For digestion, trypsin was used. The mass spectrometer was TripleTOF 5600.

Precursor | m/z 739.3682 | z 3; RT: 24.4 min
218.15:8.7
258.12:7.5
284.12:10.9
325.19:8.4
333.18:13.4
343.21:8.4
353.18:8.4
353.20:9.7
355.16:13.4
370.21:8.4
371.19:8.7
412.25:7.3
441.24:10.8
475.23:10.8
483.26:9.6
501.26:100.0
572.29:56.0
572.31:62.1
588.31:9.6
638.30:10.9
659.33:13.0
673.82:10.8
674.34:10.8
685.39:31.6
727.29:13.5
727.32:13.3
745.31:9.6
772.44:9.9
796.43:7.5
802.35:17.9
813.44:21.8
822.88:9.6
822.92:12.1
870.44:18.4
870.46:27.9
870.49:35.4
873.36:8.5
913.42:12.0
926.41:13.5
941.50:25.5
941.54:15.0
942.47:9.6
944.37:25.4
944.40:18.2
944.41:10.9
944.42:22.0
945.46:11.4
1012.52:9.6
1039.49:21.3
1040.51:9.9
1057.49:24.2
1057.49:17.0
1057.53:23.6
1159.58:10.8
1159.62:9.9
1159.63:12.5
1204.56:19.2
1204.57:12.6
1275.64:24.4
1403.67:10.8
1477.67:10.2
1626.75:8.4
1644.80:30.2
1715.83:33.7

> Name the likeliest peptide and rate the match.
1. EQLC(cam)DVGAAIFAAGQLAPADAK [0.99]

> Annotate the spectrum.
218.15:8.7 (y2)
258.12:7.5 (b2)
284.12:10.9 (int. PAD)
325.19:8.4 (none)
333.18:13.4 (y3)
343.21:8.4 (y7 2+)
353.18:8.4 (b3-H2O)
353.20:9.7 (none)
355.16:13.4 (int. APAD)
370.21:8.4 (int. AGQL)
371.19:8.7 (b3)
412.25:7.3 (none)
441.24:10.8 (none)
475.23:10.8 (none)
483.26:9.6 (y5-H2O)
501.26:100.0 (y5)
572.29:56.0 (none)
572.31:62.1 (y6)
588.31:9.6 (none)
638.30:10.9 (none)
659.33:13.0 (none)
673.82:10.8 (none)
674.34:10.8 (none)
685.39:31.6 (y7)
727.29:13.5 (none)
727.32:13.3 (b6-H2O)
745.31:9.6 (b6)
772.44:9.9 (none)
796.43:7.5 (y8-NH3)
802.35:17.9 (b7)
813.44:21.8 (y8)
822.88:9.6 (none)
822.92:12.1 (none)
870.44:18.4 (none)
870.46:27.9 (y9)
870.49:35.4 (none)
873.36:8.5 (b8)
913.42:12.0 (none)
926.41:13.5 (b9-H2O)
941.50:25.5 (y10)
941.54:15.0 (none)
942.47:9.6 (none)
944.37:25.4 (none)
944.40:18.2 (none)
944.41:10.9 (b9)
944.42:22.0 (none)
945.46:11.4 (none)
1012.52:9.6 (y11)
1039.49:21.3 (b10-H2O)
1040.51:9.9 (b10-NH3)
1057.49:24.2 (none)
1057.49:17.0 (b10)
1057.53:23.6 (none)
1159.58:10.8 (none)
1159.62:9.9 (y12)
1159.63:12.5 (none)
1204.56:19.2 (none)
1204.57:12.6 (b11)
1275.64:24.4 (b12)
1403.67:10.8 (b14)
1477.67:10.2 (none)
1626.75:8.4 (b16-H2O)
1644.80:30.2 (b16)
1715.83:33.7 (b17)